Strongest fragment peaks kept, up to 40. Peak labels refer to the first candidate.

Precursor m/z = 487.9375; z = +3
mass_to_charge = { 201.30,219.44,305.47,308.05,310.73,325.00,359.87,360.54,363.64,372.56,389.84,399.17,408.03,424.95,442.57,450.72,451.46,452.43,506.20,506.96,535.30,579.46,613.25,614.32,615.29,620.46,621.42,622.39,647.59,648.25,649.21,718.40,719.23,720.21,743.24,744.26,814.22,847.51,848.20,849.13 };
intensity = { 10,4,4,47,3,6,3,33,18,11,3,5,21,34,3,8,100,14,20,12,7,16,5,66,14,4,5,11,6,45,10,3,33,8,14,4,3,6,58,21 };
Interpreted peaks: 451.46 -> y1+; 614.32 -> y2+; 743.24 -> y3+; 372.56 -> y3++; 814.22 -> y4+; 408.03 -> y4++; 535.30 -> b2+; 648.25 -> b3+; 719.23 -> b4+; 360.54 -> b4++; 848.20 -> b5+; 424.95 -> b5++; 506.20 -> b6++; 452.43 -> y1+ iso1; 615.29 -> y2+ iso1; 649.21 -> b3+ iso1; 720.21 -> b4+ iso1; 744.26 -> y3+ iso1; 849.13 -> b5+ iso1
Candidates, best first:
1. (itraq8)-DDIAEYK(itraq8), near certain
Mods: an iTRAQ 8-plex tag on the N-terminus and an iTRAQ 8-plex tag on K7 | Chemical formula: C51[13C]14H104N14[15N]2O21 | Matched intensity: 74% | Protein match: Bystin (Bysl, Q80WL2) | Precursor neutral mass: 1460.791 Da | Order taken from the database: D1-D2

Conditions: The sample was sourced from Rattus rattus. Rat INS-1E insulinoma cells were treated with palmitate or thapsigargin over a time course (0, 4, 16, 24 h) in biological duplicate, each set labelled with iTRAQ 8-plex. The study maps the beta-cell proteome response to lipotoxicity and ER stress. Conditions of this sample: material: INS-1E insulinoma cells; strain: INS-1E. Proteins were digested with trypsin. For these measurements the instrument was LTQ Orbitrap Velos and fragmentation was done by CID. Low-resolution MS/MS; allow 0.5 m/z on fragment masses.